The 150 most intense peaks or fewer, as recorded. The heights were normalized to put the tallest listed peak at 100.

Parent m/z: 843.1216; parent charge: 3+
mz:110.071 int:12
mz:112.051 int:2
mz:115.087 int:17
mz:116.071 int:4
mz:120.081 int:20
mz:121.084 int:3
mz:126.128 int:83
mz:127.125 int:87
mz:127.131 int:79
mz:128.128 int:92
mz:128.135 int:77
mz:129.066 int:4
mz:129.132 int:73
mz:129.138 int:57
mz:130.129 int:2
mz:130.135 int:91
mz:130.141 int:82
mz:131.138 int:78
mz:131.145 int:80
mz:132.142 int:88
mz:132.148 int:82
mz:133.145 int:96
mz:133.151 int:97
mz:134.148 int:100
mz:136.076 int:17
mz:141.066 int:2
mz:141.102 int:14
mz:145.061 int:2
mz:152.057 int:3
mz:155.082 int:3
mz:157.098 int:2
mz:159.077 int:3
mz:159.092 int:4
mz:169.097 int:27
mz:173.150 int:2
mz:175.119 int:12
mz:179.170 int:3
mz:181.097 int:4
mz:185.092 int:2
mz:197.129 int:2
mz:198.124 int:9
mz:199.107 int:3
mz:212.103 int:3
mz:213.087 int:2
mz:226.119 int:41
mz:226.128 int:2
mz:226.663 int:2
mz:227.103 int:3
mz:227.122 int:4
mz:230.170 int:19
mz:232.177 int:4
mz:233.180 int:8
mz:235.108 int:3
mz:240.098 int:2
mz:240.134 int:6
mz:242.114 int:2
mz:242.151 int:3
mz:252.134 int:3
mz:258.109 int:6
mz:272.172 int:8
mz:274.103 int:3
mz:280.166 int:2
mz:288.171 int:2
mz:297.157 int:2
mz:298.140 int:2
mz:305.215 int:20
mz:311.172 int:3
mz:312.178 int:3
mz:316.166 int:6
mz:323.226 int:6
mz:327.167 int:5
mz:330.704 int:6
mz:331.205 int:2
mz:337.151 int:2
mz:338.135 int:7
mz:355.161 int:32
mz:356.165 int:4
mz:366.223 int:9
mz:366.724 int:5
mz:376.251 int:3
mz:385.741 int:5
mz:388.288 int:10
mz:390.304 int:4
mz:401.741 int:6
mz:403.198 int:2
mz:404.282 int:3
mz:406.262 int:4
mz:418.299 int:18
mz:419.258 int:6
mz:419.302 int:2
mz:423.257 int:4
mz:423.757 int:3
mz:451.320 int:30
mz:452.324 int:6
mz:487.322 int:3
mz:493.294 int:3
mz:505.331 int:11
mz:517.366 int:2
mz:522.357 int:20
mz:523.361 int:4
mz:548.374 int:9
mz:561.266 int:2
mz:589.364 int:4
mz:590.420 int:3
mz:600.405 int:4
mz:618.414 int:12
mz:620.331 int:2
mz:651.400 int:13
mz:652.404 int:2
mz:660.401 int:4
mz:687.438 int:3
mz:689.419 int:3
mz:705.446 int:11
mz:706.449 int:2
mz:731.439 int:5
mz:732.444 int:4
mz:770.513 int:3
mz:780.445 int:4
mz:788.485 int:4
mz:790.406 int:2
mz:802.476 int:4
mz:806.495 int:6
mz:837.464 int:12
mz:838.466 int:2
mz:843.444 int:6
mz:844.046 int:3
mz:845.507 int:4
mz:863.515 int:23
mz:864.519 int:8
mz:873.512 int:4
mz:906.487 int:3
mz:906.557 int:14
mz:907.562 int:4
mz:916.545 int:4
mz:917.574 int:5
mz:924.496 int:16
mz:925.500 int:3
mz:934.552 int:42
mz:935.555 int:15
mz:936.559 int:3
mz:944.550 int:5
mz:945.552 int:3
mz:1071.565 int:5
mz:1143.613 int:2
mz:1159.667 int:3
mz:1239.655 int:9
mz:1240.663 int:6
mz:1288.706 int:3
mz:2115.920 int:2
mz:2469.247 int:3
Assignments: 451.32 is y1 +K(tmtpro); 522.36 is y2 +A; 651.40 is y3 +E; 780.45 is y4 +E; 837.46 is y5 +G; 924.50 is y6 +S; 1071.57 is y7 +F; 1239.66 is y9 +PA; 620.33 is y9²⁺; 418.30 is b1 +(tmtpro)-L; 505.33 is b2 +S; 618.41 is b3 +L; 705.45 is b4 +S; 806.50 is b5 +T; 863.52 is b6 +G; 934.55 is b7 +A; 1159.67 is b9 +PQ; 1288.71 is b10 +E; 906.49 is y6-H2O; 487.32 is b2-H2O; 600.41 is b3-H2O; 687.44 is b4-H2O; 788.49 is b5-H2O; 845.51 is b6-H2O; 916.55 is b7-H2O; 390.30 is a1; 590.42 is a3; 906.56 is a7; 226.12 is internal GAP; 274.10 is internal SGE; 297.16 is internal APQ; 298.14 is internal EPA; 316.17 is internal PAF; 327.17 is internal TGAP; 337.15 is internal PQE-H2O; 355.16 is internal PQE; 403.20 is internal PAFS; 120.08 is Imm-F; 305.22 is tag ion; 126.13 is reporter; 127.13 is reporter; 127.13 is reporter; 128.13 is reporter; 128.14 is reporter; 129.13 is reporter; 129.14 is reporter; 130.13 is reporter; 130.14 is reporter; 130.14 is reporter; 131.14 is reporter; 131.15 is reporter; 132.14 is reporter; 132.15 is reporter; 133.15 is reporter; 133.15 is reporter; 134.15 is reporter; 121.08 is Imm-F+i; 356.17 is internal PQE+i; 419.30 is b1+i; 452.32 is y1+i; 523.36 is y2+i; 652.40 is y3+i; 706.45 is b4+i; 838.47 is y5+i; 864.52 is b6+i; 907.56 is a7+i; 925.50 is y6+i; 935.56 is b7+i; 936.56 is b7+2i; 1240.66 is y9+i
Call: (tmtpro)-LSLSTGAPQEPAFSGEEAK(tmtpro)
ID confidence: 0.99
PTMs: a TMTpro tag on the N-terminus and a TMTpro tag on K19; Theoretical neutral mass: 2526.3463 Da; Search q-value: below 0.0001; Protein's organism: Homo sapiens; Precursor neutral mass: 2526.343 Da

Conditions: In terms of species, the sample is from Homo sapiens. Conditions of this sample: strain: LNCaP; material: nuclear lysate. The proteins had been digested by trypsin. Fragmentation: HCD; instrument: Orbitrap Exploris 480.